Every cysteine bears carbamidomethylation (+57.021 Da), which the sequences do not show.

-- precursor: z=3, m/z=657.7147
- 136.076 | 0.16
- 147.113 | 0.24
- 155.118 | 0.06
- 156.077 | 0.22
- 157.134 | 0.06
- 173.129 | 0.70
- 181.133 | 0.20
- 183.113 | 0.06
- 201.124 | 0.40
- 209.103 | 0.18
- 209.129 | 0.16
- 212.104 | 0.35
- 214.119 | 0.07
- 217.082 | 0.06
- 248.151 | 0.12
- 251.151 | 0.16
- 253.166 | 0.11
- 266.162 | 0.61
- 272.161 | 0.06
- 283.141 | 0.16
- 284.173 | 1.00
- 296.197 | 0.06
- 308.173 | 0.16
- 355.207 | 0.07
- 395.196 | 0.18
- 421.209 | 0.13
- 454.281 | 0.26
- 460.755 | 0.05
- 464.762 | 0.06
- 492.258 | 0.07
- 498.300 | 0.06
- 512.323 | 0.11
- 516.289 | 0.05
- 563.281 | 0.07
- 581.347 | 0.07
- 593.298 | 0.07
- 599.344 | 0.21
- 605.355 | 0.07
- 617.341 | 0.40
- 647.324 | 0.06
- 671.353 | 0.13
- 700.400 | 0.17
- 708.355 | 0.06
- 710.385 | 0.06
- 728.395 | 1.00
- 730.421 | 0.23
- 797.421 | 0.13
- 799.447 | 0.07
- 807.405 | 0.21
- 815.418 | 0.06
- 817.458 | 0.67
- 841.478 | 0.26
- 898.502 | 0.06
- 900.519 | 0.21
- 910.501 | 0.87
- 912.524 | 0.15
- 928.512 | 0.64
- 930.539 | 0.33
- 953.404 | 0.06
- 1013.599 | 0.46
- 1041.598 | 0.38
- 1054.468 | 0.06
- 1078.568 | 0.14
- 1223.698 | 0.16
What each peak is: 147.113 y1+ +K | 284.173 y2+ +H | 454.281 y4+ +GI | 617.341 y5+ +Y | 730.421 y6+ +L | 817.458 y7+ +S | 930.539 y8+ +L | 512.323 b4+ | 599.344 b5+ +S | 728.395 b6+ +E | 841.478 b7+ +L | 928.512 b8+ +S | 464.762 b8++ | 1041.598 b9+ +L | 266.162 y2-H2O+ | 799.447 y7-H2O+ | 912.524 y8-H2O+ | 253.166 b2-NH3+ | 248.151 b4-NH3++ | 581.347 b5-H2O+ | 710.385 b6-H2O+ | 910.501 b8-H2O+ | 1223.698 b11-H2O+ | 700.400 a6+ | 900.519 a8+ | 1013.599 a9+ | 173.129 internal LS-CO | 183.113 internal LS-H2O | 201.124 internal LS | 217.082 internal SE | 251.151 internal IH | 308.173 internal GIH | 421.209 internal SLYG | 136.076 imm(Y)
Best candidate: LRELSELSLLSLYGIHK
Estimated probability: 99%
Mods: none
Elemental formula: C90H151N23O26
Calculated monoisotopic mass: 1970.1201 Da
Share of listed intensity explained: 77%
Backbone bonds with an ion: 12 of 16
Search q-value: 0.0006
Source protein: Prostatic acid phosphatase (ACP3, P15309)
Location: 235-251
Protein's organism: Homo sapiens
Order not fixed by the main ion series: L1-L4, G14-I15

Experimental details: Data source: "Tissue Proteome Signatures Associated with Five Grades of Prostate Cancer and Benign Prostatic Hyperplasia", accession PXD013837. organism=Homo sapiens. Label-free proteomics profiled prostate tissues from prostate cancer patients across five Gleason-based grades relative to benign prostatic hyperplasia to find proteins that separate low and high grade disease. This deposit contains only the five benign prostatic hyperplasia tissues. The enzyme used for digestion was trypsin. MS instrument: Q Exactive | fragmentation: HCD.